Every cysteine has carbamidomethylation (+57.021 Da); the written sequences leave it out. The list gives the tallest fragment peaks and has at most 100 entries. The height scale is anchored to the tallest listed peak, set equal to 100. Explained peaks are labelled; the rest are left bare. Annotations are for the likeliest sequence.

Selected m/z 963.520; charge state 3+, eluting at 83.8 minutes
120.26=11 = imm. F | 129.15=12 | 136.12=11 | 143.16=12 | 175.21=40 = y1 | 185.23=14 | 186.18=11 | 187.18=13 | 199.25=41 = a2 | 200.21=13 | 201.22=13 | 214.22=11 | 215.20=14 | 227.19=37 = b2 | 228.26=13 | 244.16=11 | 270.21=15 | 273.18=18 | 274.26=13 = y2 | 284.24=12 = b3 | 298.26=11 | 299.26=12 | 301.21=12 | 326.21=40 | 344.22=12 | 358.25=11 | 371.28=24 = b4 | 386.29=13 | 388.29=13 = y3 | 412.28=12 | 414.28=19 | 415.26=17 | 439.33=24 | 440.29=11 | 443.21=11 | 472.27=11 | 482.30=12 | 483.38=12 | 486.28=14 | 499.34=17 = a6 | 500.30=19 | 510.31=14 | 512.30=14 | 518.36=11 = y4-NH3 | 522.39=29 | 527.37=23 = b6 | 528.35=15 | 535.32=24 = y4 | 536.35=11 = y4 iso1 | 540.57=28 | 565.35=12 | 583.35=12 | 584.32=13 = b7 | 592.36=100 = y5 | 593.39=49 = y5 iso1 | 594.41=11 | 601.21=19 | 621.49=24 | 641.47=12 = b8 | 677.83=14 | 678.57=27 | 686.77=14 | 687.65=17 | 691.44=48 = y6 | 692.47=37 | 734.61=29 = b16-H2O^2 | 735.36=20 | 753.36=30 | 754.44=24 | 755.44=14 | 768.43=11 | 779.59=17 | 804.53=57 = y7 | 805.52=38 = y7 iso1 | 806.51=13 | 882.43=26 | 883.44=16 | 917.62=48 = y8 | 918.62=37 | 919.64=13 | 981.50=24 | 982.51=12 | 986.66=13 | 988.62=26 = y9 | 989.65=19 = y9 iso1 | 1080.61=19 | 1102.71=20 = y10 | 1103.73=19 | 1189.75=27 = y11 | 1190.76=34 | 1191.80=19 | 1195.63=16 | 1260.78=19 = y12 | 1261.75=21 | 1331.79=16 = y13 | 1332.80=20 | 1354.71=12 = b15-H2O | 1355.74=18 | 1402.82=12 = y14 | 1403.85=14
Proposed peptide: IIGSGVGGITETDATLAAASNAILVGFNVR picked at isotope +1
Assignment confidence: 0.40
Could also be: IIGSGVGGITETDATLAAASN(+0.98)AILVGFNVR (confidence 0.30)
The extra dalton could be deamidation or an isotope peak.

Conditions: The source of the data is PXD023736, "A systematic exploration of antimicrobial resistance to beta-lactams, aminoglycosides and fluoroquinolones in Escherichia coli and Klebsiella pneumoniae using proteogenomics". Sample species: Escherichia coli. The sample: material: cell pellet; medium: Mueller-Hinton II broth; time: overnight culture. The digesting enzyme was trypsin. The peptide ions were fragmented by HCD; the mass spectrometer was Orbitrap Fusion Lumos. Low-resolution MS/MS; allow 0.5 m/z on fragment masses.